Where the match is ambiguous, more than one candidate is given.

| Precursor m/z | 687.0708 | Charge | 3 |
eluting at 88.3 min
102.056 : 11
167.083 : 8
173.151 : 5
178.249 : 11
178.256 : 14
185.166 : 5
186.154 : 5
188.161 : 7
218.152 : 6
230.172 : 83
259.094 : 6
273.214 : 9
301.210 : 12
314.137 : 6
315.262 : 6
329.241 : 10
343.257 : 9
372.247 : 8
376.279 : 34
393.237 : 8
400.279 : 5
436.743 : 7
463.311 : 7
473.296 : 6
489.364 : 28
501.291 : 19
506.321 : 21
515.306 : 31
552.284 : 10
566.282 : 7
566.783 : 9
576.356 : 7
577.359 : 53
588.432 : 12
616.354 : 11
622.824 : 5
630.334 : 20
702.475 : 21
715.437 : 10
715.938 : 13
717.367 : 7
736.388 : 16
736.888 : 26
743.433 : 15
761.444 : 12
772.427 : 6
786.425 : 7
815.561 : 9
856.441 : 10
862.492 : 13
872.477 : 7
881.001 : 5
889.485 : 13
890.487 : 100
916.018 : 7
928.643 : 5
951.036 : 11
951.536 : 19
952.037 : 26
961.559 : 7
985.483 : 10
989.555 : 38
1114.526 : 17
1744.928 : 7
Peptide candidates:
1. (tmt)-AAEESREELINVLK(tmt) - near certain, 99%
Formula: C84[13C]8H157N21[15N]2O29 | Calculated monoisotopic mass: 2058.1727 Da | Precursor error: +8.7 ppm | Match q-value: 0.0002 | Organism: Desulfitobacterium hafniense
Labelled peaks:
- 102.056: Imm-E
- 230.172: cleaved tag
- 273.214: a1+
- 301.210: b1+
- 372.247: b2+
- 376.279: y1+
- 473.296: a3+
- 489.364: y2+
- 501.291: b3+
- 566.282: b8++
- 566.783: b8++ M+1
- 588.432: y3+
- 622.824: b9++
- 630.334: b4+
- 702.475: y4+
- 715.437: y10++
- 715.938: y10++ M+1
- 717.367: b5+
- 736.388: b11++
- 736.888: b11++ M+1
- 815.561: y5+
- 856.441: b6-NH3+
- 928.643: y6+
- 985.483: b7-NH3+
- 1114.526: b8-NH3+

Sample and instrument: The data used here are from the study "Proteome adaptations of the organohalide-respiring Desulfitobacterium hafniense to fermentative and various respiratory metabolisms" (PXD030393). The sample was sourced from Desulfitobacterium hafniense DCB-2. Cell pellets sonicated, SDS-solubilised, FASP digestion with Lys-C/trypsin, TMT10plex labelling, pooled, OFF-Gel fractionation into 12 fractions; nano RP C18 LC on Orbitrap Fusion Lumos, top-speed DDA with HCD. Digest: trypsin. Instrument and fragmentation method: Orbitrap Fusion Lumos, HCD.